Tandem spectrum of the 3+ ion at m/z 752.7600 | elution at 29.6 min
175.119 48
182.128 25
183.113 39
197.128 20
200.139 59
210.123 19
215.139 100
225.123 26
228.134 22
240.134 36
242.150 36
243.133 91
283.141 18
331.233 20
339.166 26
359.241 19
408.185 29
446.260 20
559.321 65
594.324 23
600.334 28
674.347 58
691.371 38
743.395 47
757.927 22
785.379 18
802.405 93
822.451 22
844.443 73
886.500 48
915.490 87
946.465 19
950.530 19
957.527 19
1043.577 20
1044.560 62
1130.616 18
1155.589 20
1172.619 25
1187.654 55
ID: ELIQKELTIGSKLQDAEIAR isolated at M+1
Certainty: probable
Mods: none | Backbone bonds with an ion: 14 of 19 | Source protein: Protein S100-A6 (S100A6, P06703) | Protein's organism: Homo sapiens | Precursor neutral mass: 2255.258 Da (M+1 peak) | Order not fixed by the main ion series: E1-L2, L7-I9, A16-E17, I18-A19
Peaks accounted for: y1 = 175.119 | a2 = 215.139 | b2-H2O = 225.123 | internal IQ = 242.150 | b2 = 243.133 | y3 = 359.241 | y5 = 559.321 | y11^2+ = 594.324 | y6 = 674.347 | y14^2+ = 757.927 | y7-NH3 = 785.379 | y7 = 802.405 | y15^2+ = 822.451 | y16^2+ = 886.500 | y8 = 915.490 | y17^2+ = 950.530 | y9 = 1043.577 | y10 = 1130.616

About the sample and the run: In terms of species, the sample is from Homo sapiens. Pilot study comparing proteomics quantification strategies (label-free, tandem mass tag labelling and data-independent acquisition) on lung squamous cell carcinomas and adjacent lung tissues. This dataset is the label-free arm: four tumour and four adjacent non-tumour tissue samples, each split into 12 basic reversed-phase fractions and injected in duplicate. The protein sample was treated with trypsin for digestion. Ions fragmented via HCD.